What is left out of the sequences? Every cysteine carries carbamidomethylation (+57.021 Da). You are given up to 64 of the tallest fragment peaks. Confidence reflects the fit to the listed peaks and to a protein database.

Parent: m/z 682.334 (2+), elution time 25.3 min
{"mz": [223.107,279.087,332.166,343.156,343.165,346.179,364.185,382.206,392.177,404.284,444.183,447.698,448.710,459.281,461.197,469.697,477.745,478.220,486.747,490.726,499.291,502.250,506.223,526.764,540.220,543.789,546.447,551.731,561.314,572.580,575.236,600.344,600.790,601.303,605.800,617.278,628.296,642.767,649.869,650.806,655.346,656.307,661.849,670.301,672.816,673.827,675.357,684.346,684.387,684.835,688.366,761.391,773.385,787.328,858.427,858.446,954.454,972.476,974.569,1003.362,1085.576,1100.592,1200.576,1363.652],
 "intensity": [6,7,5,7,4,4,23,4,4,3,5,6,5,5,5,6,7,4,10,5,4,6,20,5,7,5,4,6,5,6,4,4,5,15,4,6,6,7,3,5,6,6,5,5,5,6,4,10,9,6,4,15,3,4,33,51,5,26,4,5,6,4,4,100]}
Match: YN[Deamidated]INPSNTGNLR
Probability correct: 75%
Precursor neutral mass: 1362.653 Da
Peak identities: 1363.652 = precursor; 858.446 = y_8; 972.476 = y_9; 364.185 = a_3; 506.223 = b_4; 761.391 = y_7; 486.747 = y_9^2; 477.745 = y_9-H2O^2; 673.827 = precursor-NH3^2; 1085.576 = y_10; 1200.576 = y_11; 787.328 = b_7-NH3; 392.177 = b_3

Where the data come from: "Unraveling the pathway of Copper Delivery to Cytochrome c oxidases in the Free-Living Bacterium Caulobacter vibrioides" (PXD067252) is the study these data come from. Material from Caulobacter vibrioides NA1000 was analysed. The sample: strain: NA1000; material: whole cells. The peptides result from digestion with trypsin. The spectra were recorded on timsTOF Pro.